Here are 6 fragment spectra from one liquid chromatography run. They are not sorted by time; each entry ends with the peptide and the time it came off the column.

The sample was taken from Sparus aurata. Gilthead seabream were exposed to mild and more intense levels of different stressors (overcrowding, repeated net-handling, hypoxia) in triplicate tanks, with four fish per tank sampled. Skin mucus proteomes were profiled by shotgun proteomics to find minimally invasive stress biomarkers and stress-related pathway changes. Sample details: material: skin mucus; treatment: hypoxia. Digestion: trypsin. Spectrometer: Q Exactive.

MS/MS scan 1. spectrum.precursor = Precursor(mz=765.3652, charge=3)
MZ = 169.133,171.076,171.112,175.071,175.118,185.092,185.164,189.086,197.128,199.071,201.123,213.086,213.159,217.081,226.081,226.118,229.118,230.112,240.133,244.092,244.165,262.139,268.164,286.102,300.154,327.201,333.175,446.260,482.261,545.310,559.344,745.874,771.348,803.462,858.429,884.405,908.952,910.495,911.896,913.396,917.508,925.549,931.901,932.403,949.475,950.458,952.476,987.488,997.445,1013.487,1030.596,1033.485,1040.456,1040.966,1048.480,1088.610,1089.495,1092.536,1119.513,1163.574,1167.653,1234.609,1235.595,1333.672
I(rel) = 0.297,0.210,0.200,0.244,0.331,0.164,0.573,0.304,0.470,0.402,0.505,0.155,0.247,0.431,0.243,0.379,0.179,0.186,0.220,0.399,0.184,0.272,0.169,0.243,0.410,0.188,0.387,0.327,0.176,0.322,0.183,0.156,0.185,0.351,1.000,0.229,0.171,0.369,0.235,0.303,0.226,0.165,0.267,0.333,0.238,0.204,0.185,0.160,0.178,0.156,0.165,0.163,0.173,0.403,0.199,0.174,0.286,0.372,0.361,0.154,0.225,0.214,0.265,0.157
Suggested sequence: SSSESTPQYC[Carbamidomethyl]HLNPFLLADK 0.99
Fragment ions:
b2 175.071
b3-H2O 244.092
y2 262.139
LAD internal 300.154
y3 333.175
y4 446.260
y5 559.344
y12++ 745.874
y7 803.462
y14++ 858.429
y15++ 908.952
y8 917.508
y16++ 952.476
y9 1030.596
y10 1167.653
Retention time: 107.1 min

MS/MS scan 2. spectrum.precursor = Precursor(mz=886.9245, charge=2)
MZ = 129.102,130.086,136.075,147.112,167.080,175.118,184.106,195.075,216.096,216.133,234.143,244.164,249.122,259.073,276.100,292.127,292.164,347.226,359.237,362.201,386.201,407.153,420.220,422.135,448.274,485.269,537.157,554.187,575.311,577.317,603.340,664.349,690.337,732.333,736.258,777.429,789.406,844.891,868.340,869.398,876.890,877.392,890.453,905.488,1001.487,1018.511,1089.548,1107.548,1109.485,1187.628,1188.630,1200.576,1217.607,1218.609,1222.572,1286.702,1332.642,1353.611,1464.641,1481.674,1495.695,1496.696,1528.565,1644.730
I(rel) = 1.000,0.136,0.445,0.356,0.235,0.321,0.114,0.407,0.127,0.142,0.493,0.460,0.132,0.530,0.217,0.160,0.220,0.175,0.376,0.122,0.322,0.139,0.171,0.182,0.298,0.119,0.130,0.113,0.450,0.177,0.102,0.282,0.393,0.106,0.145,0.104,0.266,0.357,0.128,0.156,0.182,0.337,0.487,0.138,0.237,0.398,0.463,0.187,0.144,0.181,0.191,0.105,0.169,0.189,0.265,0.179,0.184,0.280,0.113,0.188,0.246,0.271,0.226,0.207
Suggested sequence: KYQMDSDQLSETLSK 0.99
Fragment ions:
y1-H2O 129.102
y1-NH3 130.086
Y immonium 136.075
y1 147.112
y2-H2O 216.133
y2 234.143
b2 292.164
y3 347.226
b3 420.220
y4 448.274
y5 577.317
y6 664.349
y13-H2O++ 732.333
y7 777.429
b7 868.340
y8 905.488
y10 1107.548
b9 1109.485
y11 1222.572
y12 1353.611
y13-NH3 1464.641
y13 1481.674
y14 1644.730
Likely interfering peptide: QM[Oxidation]YDQAQTVDTDALR, charge 2, m/z 885.90; its peaks: y1 175.118, b2 276.100, y3 359.237, b4 554.187, y5 575.311, y6 690.337, y7 789.406, y8 890.453, y9 1018.511, y10 1089.548, y11 1217.607, y13 1495.695
Retention time: 60.0 min

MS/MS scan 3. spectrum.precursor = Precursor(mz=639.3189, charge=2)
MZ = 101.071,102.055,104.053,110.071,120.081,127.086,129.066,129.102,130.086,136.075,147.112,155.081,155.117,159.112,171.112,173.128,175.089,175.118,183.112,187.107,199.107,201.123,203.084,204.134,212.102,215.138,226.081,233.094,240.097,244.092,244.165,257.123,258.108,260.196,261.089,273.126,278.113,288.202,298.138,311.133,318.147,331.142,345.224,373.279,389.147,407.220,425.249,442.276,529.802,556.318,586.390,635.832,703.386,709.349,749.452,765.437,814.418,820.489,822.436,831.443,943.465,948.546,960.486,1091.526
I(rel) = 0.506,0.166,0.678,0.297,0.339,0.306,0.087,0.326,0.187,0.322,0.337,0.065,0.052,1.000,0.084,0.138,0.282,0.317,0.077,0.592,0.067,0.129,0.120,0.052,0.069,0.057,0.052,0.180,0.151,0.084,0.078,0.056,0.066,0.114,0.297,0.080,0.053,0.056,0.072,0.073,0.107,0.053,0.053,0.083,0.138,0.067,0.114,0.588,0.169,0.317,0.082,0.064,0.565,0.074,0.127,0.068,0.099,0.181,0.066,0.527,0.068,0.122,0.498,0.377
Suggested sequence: SVMEQFNPGLR 0.99
Fragment ions:
Q immonium 101.071
E immonium 102.055
M immonium 104.053
F immonium 120.081
PG-CO internal 127.086
PG internal 155.081
a2 159.112
GL internal 171.112
y1 175.118
b2 187.107
NP internal 212.102
ME-CO internal 233.094
EQ-H2O internal 240.097
EQ internal 258.108
ME internal 261.089
y2 288.202
b3 318.147
y3 345.224
MEQ internal 389.147
y4-NH3 425.249
y4 442.276
y5 556.318
y6 703.386
y7-NH3 814.418
y7 831.443
y8-NH3 943.465
y8 960.486
y9 1091.526
Retention time: 80.8 min

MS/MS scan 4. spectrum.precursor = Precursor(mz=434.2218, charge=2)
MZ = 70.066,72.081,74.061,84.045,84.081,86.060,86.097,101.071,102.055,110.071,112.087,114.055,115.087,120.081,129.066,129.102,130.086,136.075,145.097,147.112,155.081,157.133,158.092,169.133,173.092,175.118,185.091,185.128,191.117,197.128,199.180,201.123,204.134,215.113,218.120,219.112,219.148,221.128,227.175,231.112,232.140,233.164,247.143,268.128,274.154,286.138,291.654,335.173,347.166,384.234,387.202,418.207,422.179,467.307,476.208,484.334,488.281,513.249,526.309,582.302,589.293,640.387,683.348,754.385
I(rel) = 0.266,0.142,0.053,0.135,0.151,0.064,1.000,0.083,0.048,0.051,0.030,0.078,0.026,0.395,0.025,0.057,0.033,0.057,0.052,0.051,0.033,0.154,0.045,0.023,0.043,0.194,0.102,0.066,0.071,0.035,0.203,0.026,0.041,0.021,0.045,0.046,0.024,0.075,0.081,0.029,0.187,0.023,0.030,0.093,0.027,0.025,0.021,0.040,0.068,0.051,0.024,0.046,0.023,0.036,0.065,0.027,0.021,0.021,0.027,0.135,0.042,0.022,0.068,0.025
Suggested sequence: [Acetyl]-AATFPYR 0.99
Fragment ions:
P immonium 70.066
T immonium 74.061
a1 86.060
R-NH3 immonium 112.087
b1 114.055
F immonium 120.081
Y immonium 136.075
y1-NH3 158.092
y1 175.118
b2 185.091
b3-H2O 268.128
b3 286.138
y4++ 291.654
y3-NH3 418.207
y4 582.302
y5 683.348
y6 754.385
Retention time: 83.0 min

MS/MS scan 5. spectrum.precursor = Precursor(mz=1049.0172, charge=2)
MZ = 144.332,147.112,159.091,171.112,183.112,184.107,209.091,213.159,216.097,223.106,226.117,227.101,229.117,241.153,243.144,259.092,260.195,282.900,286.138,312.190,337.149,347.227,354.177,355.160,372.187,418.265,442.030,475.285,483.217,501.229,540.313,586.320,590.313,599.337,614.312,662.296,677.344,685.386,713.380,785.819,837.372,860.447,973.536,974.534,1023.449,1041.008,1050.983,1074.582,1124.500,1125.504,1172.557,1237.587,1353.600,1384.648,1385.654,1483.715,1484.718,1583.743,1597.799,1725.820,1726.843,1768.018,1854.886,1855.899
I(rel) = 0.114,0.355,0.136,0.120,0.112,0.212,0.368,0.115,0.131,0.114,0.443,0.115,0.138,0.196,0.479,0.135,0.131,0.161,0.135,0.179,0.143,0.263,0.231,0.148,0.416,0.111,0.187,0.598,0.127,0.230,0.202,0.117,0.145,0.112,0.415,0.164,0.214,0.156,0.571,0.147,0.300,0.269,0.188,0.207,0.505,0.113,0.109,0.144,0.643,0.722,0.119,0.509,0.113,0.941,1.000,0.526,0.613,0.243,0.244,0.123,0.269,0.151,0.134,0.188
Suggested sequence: NKEELVFLTWC[Carbamidomethyl]SDGASIK 0.99
Fragment ions:
y1 147.112
W immonium 159.091
LV internal 213.159
GAS internal 216.097
b2-NH3 226.117
b2 243.144
EE internal 259.092
y2 260.195
y3 347.227
b3-H2O 354.177
b3-NH3 355.160
b3 372.187
y4 418.265
y5 475.285
b4-H2O 483.217
b4 501.229
a5 586.320
y6 590.313
b5 614.312
y7 677.344
a6 685.386
b6 713.380
y8 837.372
b7 860.447
b8 973.536
b8 isotope 974.534
y9 1023.449
b9 1074.582
y10 1124.500
y10 isotope 1125.504
y11 1237.587
y12 1384.648
y12 isotope 1385.654
y13 1483.715
y13 isotope 1484.718
y16 1854.886
y16 isotope 1855.899
Retention time: 131.0 min

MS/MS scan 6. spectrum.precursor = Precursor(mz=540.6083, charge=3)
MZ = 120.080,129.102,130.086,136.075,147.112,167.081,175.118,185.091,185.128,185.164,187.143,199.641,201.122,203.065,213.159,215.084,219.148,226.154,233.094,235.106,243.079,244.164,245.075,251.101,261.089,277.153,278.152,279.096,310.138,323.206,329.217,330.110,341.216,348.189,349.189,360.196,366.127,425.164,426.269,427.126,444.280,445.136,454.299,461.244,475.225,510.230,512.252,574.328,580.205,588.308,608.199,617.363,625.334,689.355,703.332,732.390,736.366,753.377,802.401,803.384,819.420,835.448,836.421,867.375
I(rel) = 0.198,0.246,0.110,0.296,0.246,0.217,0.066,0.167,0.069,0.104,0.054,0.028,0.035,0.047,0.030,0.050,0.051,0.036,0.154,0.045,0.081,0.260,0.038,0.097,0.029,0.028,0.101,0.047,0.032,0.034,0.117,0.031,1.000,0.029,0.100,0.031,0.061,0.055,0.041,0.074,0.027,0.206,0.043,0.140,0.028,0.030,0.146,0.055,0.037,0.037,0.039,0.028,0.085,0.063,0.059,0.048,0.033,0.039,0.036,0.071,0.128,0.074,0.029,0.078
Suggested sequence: KVTPPDDNQLYAMK 0.99
Fragment ions:
y1-H2O 129.102
y1-NH3 130.086
Y immonium 136.075
y1 147.112
y2 278.152
PPD internal 310.138
b3 329.217
LYA internal 348.189
y3 349.189
PPDD internal 425.164
b4 426.269
y4 512.252
y5 625.334
y6-NH3 736.366
b7 753.377
Retention time: 49.8 min